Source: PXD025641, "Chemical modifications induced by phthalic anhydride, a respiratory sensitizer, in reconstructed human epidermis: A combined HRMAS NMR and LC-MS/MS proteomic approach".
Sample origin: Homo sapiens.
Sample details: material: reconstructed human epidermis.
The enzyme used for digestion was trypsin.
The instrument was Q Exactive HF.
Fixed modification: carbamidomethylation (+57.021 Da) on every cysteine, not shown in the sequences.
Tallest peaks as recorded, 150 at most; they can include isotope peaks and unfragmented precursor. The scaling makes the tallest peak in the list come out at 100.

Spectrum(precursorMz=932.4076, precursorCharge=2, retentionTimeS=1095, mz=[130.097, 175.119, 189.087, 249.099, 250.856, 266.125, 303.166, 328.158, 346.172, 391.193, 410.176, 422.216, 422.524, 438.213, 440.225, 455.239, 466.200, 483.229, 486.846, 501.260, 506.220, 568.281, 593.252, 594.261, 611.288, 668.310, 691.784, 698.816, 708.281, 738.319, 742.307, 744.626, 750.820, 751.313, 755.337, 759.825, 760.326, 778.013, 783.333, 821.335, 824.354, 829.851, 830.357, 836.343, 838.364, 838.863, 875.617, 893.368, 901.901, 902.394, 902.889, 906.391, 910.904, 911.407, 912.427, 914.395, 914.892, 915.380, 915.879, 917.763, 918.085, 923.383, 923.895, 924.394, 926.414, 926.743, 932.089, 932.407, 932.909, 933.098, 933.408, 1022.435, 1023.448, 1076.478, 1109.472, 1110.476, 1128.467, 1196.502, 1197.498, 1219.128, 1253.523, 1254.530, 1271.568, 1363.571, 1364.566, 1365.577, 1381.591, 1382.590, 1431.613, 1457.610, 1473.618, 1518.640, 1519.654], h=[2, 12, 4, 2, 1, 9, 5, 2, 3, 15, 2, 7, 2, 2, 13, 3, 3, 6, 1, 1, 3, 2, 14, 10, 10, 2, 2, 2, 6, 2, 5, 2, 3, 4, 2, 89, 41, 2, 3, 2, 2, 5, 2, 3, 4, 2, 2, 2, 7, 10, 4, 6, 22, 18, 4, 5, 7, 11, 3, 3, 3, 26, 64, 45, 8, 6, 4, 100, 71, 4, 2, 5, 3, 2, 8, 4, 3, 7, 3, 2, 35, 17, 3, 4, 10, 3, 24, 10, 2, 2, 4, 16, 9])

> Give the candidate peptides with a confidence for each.
TSR(+0.98)HQGSSVSQDSDSER
Probability correct: 90%

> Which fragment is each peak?
932.407 prec++, 759.825 y14++, 932.909 prec++ isotope, 923.895 prec-NH3++, 924.394 prec-NH3++ isotope, 760.326 y14++ isotope, 1253.523 y12+, 1381.591 y13+, 1254.530 y12+ isotope, 1518.640 y14+, 391.193 y3+, 593.252 y5+, 175.119 y1+, 1364.566 y13-NH3+, 594.261 y5+ isotope, 1382.590 y13+ isotope, 611.288 b5+, 266.125 internal-HQ, 1519.654 y14+ isotope, 1109.472 y10+, 1196.502 y11+, 483.229 b4+, 708.281 y6+, 829.851 y15-NH3++, 1022.435 y9+, 1473.618 b14+, 1363.571 y13-H2O+, 189.087 b2+, 838.364 y15++, 1110.476 y10+ isotope, 751.313 y14-NH3++, 466.200 b4-NH3+, 750.820 y14-H2O++, 1197.498 y11+ isotope, 346.172 b3+, 1365.577 y13-NH3+ isotope, 1271.568 b12+, 1023.448 y9+ isotope, 455.239 a4+, 836.343 y7+, 506.220 y4+, 830.357 y15-NH3++ isotope, 668.310 b6+, 755.337 b7+, 738.319 b7-NH3+, 410.176 internal-HQGS, 838.863 y15++ isotope, 824.354 b8-H2O+, 933.408 prec++ 2nd isotope, 328.158 b3-H2O+

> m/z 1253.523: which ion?
Assignment for m/z 1253.523: y12+, i.e. the last 12 residues (GSSVSQDSDSER), charge 1+.

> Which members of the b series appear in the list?
b2, b3, b4, b5, b6, b7, b12 and b14.

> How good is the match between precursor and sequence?
The error is +0.8 ppm relative to the theoretical m/z of 932.4068.